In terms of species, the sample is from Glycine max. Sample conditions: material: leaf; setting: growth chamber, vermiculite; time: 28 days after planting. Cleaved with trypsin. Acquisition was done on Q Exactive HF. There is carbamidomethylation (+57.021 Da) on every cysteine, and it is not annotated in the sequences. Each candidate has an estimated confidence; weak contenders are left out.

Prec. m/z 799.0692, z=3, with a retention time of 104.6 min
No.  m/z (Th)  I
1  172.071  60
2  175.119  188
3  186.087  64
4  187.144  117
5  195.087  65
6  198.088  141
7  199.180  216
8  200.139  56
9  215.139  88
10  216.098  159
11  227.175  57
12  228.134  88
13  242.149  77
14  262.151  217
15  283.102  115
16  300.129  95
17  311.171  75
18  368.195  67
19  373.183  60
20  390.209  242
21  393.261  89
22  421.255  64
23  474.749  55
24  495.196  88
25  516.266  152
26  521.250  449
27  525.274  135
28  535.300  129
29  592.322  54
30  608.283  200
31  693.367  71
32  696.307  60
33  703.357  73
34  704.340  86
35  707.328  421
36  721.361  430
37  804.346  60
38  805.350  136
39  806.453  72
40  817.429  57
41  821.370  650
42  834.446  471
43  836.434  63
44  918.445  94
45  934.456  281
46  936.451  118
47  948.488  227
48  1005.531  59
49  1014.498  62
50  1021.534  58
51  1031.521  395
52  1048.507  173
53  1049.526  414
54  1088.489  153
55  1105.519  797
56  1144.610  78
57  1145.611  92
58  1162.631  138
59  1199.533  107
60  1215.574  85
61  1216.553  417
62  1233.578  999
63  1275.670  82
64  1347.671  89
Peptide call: LLGHNGEINTIQGNLNWMQSR (confident)
Modified residues: none
Chemical formula: C102H163N33O32S
Theoretical neutral mass: 2394.1863 Da
Mass error: -0.2 ppm
Share of listed intensity explained: 84%
Explained peaks:
1233.578	y10
1105.519	y9
821.370	y6
834.446	b8
521.250	y4
721.361	b7
707.328	y5
1216.553	y10-NH3
1031.521	b10-H2O
934.456	y7
390.209	y3
948.488	b9
262.151	y2
199.180	a2
608.283	y10-H2O++
175.119	y1
1048.507	y8
216.098	internal NT
1088.489	y9-NH3
516.266	b10-H2O++
198.088	internal NT-H2O
1162.631	b11
525.274	b10++
535.300	b5
187.144	internal TI-CO
300.129	internal QGN
1145.611	b11-H2O isotope
393.261	a4
215.139	internal TI
228.134	internal IN
704.340	b7-NH3
1215.574	y10-H2O
1144.610	b11-H2O
242.149	internal IQ
703.357	b7-H2O
806.453	a8
693.367	a7
195.087	internal GH
421.255	b4
186.087	internal QG
373.183	y3-NH3
804.346	y6-NH3
172.071	internal NG
227.175	b2
200.139	internal IN-CO
474.749	b9++
592.322	b6